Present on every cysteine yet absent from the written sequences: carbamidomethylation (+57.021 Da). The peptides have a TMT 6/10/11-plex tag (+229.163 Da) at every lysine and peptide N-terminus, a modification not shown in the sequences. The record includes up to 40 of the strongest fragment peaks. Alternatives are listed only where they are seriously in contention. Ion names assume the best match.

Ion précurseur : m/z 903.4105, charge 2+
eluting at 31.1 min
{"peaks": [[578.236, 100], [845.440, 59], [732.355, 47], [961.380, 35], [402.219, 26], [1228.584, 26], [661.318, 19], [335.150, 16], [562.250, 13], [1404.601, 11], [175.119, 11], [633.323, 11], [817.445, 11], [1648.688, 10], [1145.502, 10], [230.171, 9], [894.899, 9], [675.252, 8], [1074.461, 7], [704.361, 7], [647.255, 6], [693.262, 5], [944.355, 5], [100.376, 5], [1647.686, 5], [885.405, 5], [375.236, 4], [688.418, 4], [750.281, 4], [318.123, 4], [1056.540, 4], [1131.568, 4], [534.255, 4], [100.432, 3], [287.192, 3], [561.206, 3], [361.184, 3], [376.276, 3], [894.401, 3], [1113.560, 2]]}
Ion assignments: 175.119 is y1 +R | 335.150 is y2 +C | 578.236 is y5 +GGE | 693.262 is y6 +D | 750.281 is y7 +G | 961.380 is y9 +PN | 1074.461 is y10 +L | 1145.502 is y11 +A | 1404.601 is y13 +CV | 287.192 is b1 +G | 402.219 is b2 +D | 562.250 is b3 +C | 661.318 is b4 +V | 732.355 is b5 +A | 845.440 is b6 +L | 1056.540 is b8 +PN | 1113.560 is b9 +G | 1228.584 is b10 +D | 318.123 is y2-NH3 | 561.206 is y5-NH3 | 675.252 is y6-H2O | 944.355 is y9-NH3 | 534.255 is a3 | 633.323 is a4 | 704.361 is a5 | 817.445 is a6 | 894.401 is parent-H2O(2+) | 894.899 is parent-NH3(2+) | 230.171 is intact tag
Peptide candidates:
- GDCVALPNGDGGECR (confidence 99%)
Error: +1.6 ppm | Intensity explained: 90% | Bond coverage: 11 of 14 | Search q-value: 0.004 | Protein: HMW kininogen-II (Kng2, Q6S9I3) | Position in protein: 215-229 | Neutral mass: 1804.806 Da | Order not shown by the fragments: P7-N8, G11-E13

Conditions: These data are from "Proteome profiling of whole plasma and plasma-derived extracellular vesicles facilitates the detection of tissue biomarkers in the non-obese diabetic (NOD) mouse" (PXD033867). The sample analysed here came from Mus musculus. Conditions of this sample: strain: NOD; fraction: HiRIEF fraction 01. The peptides result from digestion with trypsin. Fragment spectra were generated by HCD and measured on Q Exactive HF.